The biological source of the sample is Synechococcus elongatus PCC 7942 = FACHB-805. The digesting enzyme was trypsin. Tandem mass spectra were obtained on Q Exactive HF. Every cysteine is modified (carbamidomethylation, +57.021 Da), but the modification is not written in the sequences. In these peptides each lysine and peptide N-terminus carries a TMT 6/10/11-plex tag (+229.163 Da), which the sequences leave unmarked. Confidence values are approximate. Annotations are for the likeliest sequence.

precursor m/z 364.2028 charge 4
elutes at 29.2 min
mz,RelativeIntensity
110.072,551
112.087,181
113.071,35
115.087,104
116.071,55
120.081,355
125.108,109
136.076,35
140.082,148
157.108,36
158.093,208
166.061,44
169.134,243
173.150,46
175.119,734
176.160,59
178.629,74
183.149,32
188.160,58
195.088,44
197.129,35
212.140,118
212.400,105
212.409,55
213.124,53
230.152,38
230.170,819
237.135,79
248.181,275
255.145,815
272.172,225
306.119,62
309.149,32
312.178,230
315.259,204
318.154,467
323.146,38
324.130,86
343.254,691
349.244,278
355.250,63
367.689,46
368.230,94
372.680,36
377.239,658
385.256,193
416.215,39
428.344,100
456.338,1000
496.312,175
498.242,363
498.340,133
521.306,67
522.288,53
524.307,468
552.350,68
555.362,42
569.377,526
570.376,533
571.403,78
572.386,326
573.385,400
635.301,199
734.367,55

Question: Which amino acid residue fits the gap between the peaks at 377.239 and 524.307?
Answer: Observed 147.068, residue mass 147.068, matched to phenylalanine (F).

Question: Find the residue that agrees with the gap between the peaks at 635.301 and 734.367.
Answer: The residue mass of valine (V) is 99.068, which matches the gap of 99.066.

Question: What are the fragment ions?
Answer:
175.119,y1 +R
312.178,y2 +H
498.242,y4 +GE
635.301,y5 +H
318.154,y5^2
734.367,y6 +V
367.689,y6^2
416.215,y7^2 +P
377.239,b1 +F
524.307,b2 +F
157.108,y1-H2O
158.093,y1-NH3
309.149,y5-H2O^2
349.244,a1
496.312,a2
306.119,HGE-H2O internal
324.130,HGE internal
110.072,imm H
112.087,imm R-NH3
120.081,imm F
230.170,tag ion

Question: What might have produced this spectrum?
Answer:
#1 FFVPVHGEHR (near certain, 99%)